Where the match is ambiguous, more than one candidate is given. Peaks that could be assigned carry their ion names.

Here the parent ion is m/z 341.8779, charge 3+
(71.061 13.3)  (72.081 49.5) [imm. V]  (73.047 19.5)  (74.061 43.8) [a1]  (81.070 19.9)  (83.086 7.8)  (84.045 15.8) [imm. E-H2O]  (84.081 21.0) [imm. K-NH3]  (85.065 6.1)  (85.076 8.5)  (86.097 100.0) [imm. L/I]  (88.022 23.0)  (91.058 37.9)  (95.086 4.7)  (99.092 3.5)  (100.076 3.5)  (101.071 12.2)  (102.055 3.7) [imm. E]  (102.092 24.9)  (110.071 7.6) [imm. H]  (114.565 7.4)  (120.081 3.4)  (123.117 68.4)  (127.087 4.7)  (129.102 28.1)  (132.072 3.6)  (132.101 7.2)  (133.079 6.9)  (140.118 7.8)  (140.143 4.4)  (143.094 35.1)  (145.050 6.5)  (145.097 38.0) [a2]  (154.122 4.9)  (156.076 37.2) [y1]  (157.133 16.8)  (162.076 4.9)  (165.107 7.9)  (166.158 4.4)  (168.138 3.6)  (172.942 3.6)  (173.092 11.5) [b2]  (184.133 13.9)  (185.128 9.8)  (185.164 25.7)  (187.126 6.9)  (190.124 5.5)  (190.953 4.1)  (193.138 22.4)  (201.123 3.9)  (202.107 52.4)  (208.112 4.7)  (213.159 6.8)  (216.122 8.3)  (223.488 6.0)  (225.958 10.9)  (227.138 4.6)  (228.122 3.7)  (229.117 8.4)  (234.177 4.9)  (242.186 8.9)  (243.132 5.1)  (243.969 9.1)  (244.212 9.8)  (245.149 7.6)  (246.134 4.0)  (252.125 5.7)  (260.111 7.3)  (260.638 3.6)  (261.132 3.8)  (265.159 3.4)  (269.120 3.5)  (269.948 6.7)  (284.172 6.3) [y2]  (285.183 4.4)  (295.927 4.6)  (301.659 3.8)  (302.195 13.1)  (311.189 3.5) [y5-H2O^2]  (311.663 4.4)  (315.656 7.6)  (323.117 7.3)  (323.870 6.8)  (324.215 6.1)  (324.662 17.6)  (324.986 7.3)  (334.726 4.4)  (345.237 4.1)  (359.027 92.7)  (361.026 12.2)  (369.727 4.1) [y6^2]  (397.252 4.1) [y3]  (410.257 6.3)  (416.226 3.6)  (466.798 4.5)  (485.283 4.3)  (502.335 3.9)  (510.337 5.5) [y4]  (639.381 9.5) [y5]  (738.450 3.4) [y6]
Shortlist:
1. TALVELLKH [confident]
Modifications: none
Formula: C47H82N12O13
Error: -0.5 ppm
Cleavages seen: 7 of 8
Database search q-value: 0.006
Protein: Albumin (ALB, P02769)
Protein positions: 550-558
Taxon: Bos taurus
Observed mass: 1022.612 Da

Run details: Sample origin: Homo sapiens. Experimental condition: material: kidney tumour tissue; clinical group: renal cell carcinoma; extract: HLA class I immunopeptides (W6/32 immunoprecipitation); fraction: 6. The workflow contained no protease digestion step. Spectra were acquired on Q Exactive HF.